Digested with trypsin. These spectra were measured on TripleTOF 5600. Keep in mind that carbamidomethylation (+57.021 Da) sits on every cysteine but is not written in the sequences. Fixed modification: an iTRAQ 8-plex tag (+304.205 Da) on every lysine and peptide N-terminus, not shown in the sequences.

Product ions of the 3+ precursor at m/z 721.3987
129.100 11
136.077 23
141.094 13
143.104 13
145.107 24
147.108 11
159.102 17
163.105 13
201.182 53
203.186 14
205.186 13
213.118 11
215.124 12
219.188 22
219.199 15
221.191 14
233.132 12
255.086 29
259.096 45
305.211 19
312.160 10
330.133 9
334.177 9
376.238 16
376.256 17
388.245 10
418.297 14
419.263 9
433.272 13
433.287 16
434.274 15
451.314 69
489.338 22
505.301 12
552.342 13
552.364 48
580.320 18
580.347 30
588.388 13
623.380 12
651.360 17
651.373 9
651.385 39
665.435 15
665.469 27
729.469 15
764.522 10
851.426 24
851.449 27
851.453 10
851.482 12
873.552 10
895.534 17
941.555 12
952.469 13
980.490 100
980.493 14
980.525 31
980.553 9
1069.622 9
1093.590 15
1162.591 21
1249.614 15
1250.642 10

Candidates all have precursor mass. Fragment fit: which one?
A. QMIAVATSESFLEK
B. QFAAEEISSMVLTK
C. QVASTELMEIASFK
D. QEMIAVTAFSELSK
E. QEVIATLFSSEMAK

It is B, QFAAEEISSMVLTK.

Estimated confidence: very high, 99%
Peak labels: 451.314 y1, 552.364 y2, 764.522 y4, 1069.622 y7, 433.272 b1, 580.347 b2, 651.373 b3, 851.453 b5, 980.493 b6, 1093.590 b7, 1162.591 b8-H2O, 1249.614 b9-H2O, 1250.642 b9-NH3, 552.342 a2, 623.380 a3, 305.211 intact tag